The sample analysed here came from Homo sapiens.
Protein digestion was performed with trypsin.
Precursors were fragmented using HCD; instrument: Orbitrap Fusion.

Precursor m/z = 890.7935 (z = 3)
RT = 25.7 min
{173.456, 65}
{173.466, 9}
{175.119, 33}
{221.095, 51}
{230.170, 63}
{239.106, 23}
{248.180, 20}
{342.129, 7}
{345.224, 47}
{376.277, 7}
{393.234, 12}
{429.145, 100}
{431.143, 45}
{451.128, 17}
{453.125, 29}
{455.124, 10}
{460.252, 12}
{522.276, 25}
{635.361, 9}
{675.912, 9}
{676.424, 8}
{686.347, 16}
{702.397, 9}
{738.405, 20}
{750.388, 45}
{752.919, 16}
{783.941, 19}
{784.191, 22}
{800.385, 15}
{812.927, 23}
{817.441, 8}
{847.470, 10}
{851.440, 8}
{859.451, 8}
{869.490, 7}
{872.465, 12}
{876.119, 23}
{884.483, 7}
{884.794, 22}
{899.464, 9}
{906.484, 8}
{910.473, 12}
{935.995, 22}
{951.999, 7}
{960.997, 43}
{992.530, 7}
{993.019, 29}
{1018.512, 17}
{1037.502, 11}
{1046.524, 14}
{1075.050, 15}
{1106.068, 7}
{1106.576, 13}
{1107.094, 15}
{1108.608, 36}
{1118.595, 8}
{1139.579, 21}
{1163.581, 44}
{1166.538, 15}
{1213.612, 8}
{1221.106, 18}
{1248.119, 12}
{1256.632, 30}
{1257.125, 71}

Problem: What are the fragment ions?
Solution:
230.17: tag ion
345.22: y3
750.39: b4
1163.58: b16(2+)
961.00: y15(2+)
175.12: y1
993.02: b13(2+)
522.28: b2
812.93: b10(2+)
936.00: b12(2+)
884.79: p-H2O(3+)
1139.58: y18(2+)
1018.51: y16(2+)
752.92: y11(2+)
686.35: y6
1075.05: y17(2+)
800.39: y7
1166.54: b8
1046.52: y9
1106.58: b15(2+)+i
910.47: y14(2+)
393.23: b1
460.25: y4
1037.50: b7
899.46: y8
635.36: b3
702.40: y10(2+)
817.44: y12(2+)
851.44: b5
342.13: internal PED
952.00: y15-H2O(2+)
1106.07: b15(2+)

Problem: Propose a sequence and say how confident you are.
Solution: (+229.16)-YEIDTGEETK(+229.16)FVNPEDVAR
Est. probability: 99%

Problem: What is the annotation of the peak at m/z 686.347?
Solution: That's y6 at m/z 686.347, in other words the last 6 residues (PEDVAR), charge 1+.

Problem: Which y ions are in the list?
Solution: y1, y3, y4, y6, y7, y8, y9, y10, y11, y12, y14, y15, y16, y17 and y18.

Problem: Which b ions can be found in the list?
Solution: b1, b2, b3, b4, b5, b7, b8, b10, b12, b13, b15 and b16.